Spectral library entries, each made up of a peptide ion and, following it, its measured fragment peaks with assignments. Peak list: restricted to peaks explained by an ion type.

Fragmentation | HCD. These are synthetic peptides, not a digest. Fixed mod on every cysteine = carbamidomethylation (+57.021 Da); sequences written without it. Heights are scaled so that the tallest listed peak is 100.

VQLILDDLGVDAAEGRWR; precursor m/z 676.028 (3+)
175.12 1 y1
199.18 3 internal-LI-CO
200.14 2 a2
211.11 12 b2-NH3
214.16 1 internal-QL-CO
227.17 2 internal-LI
228.13 48 b2
242.15 1 internal-QL
324.19 1 b3-NH3
341.22 21 b3
355.23 2 internal-QLI
423.22 4 y7(2+)
426.31 2 a4
454.30 3 b4
468.32 1 internal-QLIL
558.78 3 y10(2+)
574.32 2 y4
615.32 15 y11(2+)
672.84 14 y12(2+)
730.35 21 y13(2+)
786.89 56 y14(2+)
843.43 47 y15(2+)
890.96 1 y16-H2O(2+)
891.46 1 y16-NH3(2+)
899.98 100 y16(2+)
943.44 2 y8-NH3
955.50 7 y17-NH3(2+)
964.01 2 y17(2+)
964.51 4 y17(2+) isotope
ID confidence: confident, 99%

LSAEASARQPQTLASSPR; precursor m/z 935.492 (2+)
112.09 10 imm. R-NH3
158.09 7 y1-NH3
159.08 14 internal-SA
173.13 10 a2
175.12 22 y1
183.11 22 b2-H2O
201.09 17 internal-AE
201.12 15 b2
226.12 9 internal-QP
254.15 31 b3-H2O
255.14 77 y2-NH3
272.12 11 internal-AEA
272.17 31 y2
288.12 19 internal-SAE
309.15 7 internal-PQT-H2O
327.16 9 internal-PQT
342.18 11 y3-NH3
359.16 16 internal-SAEA
359.20 12 y3
373.21 7 a4
401.20 13 b4
446.24 12 y4
517.27 19 y5
611.82 8 b12-H2O(2+)
612.31 6 b12-NH3(2+)
630.35 11 y6
713.39 8 y7-H2O
731.41 9 y7
735.40 50 y14(2+)
769.40 7 b8-NH3
786.41 24 b8
886.48 14 a9
914.47 22 b9
926.49 47 prec-H2O(2+)
938.51 6 y9-H2O
939.50 7 y9-NH3
956.51 100 y9
1067.54 14 y10-NH3
1084.57 31 y10
1111.59 10 a11
1139.59 9 b11
1223.64 21 y11-NH3
1240.64 9 b12
1294.69 14 y12-NH3
1381.73 21 y13-NH3
1396.75 15 a14
1424.74 11 b14
1452.76 15 y14-NH3
ID confidence: confident, 99%

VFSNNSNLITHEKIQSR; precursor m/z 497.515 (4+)
110.07 10 imm. H
120.08 100 imm. F
202.08 30 internal-SN
207.11 12 internal-FS-CO
219.15 85 a2
235.11 9 internal-FS
247.14 32 b2
390.21 8 y3
449.25 26 y7(2+)
491.27 8 y8-NH3(2+)
499.77 61 y8(2+)
503.30 11 y4
547.32 8 y9-H2O(2+)
556.32 63 y9(2+)
580.97 33 y15(3+)
612.86 49 y10(2+)
630.00 12 y16(3+)
630.33 16 y16(3+) isotope
631.39 9 y5
669.88 42 y11(2+)
713.39 48 y12(2+)
760.44 11 y6
761.90 21 y13-NH3(2+)
770.42 53 y13(2+)
818.93 9 y14-NH3(2+)
827.44 18 y14(2+)
870.95 9 y15(2+)
871.46 12 y15(2+) isotope
876.43 9 b8
998.54 10 y8
ID confidence: confident, 99%